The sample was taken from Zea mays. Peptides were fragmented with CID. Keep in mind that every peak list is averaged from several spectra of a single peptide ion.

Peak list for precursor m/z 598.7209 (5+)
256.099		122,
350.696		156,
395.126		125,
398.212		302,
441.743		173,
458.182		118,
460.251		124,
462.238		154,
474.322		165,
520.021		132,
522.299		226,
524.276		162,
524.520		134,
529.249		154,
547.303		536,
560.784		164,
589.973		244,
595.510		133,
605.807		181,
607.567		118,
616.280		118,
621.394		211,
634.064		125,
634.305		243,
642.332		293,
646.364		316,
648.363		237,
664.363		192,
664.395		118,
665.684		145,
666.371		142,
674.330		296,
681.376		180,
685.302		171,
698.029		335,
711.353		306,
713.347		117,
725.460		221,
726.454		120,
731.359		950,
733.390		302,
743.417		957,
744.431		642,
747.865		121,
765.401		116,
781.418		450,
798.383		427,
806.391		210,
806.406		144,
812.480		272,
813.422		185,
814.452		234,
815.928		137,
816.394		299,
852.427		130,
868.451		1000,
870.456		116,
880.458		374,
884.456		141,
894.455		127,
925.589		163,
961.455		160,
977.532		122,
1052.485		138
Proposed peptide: LASHLAASFPNLHGLLHAALSHPSSADVR (confidence 99%)
Modifications: none
Formula: C133H209N41O38
Matched intensity: 33%
Bonds covered: 12 of 28
Assigned peaks: 458.18 internal PSSAD; 460.25 y4; 462.24 internal PNLH; 522.30 b5; 589.97 y17(3+); 605.81 y12(2+); 634.31 y6; 646.36 b7-18; 664.36 b7; 665.68 y19(3+); 674.33 y13(2+); 698.03 y20(3+); 713.35 y7-18; 731.36 y7; 733.39 b8-18; 765.40 b15(2+); 813.42 b16-17(2+); 815.93 y16(2+); 880.46 b9-18; 884.46 y17(2+); 977.53 b10-18